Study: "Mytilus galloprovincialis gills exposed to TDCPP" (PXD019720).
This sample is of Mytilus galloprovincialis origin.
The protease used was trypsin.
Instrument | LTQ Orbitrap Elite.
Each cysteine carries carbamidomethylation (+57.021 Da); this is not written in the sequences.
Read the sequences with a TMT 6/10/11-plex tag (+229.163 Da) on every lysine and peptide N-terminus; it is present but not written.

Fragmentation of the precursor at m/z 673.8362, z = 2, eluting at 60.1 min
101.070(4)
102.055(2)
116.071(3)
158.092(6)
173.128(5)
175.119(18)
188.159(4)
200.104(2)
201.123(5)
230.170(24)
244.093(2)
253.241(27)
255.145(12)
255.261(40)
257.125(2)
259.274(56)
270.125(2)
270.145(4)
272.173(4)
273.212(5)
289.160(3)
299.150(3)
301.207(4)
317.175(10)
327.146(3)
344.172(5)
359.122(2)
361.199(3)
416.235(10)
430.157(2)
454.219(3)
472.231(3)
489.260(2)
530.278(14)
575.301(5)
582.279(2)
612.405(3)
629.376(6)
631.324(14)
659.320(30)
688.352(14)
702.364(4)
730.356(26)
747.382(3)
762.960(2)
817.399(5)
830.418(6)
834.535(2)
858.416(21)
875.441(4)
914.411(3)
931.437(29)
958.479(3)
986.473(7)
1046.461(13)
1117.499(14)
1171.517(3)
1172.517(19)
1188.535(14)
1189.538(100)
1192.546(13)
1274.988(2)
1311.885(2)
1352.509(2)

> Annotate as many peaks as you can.
b4 659.320, y7 931.437, b5 730.356, intact tag 230.170, b6 858.416, y1 175.119, y5 688.352, b3 530.278, a4 631.324, y8 1046.461, b2 416.235, b7 986.473, y1-NH3 158.092, a6 830.418, y6 817.399, y2-NH3 344.172, a1 273.212, a5 702.364, imm. Q 101.070, b1 301.207, y2 361.199, a7 958.479, y7-NH3 914.411, y3-NH3 472.231, y3 489.260, internal N(deam)NE 359.122, internal N(deam)NEA 430.157, imm. E 102.055

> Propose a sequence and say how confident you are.
AN(deam)NEAQQWR
Reliability: confident
Alternative assignments: none found

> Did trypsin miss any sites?
No site was missed.

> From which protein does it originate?
Myosin heavy chain 6/7 (MGAL_10B051510, A0A8B6GIC2), residues 1366 to 1374; it is shared, with other genes numbering 2.

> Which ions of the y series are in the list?
y1, y2, y3, y5, y6, y7 and y8.

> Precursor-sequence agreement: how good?
The calculated m/z comes out at 673.8362, for an error of +0.1 ppm.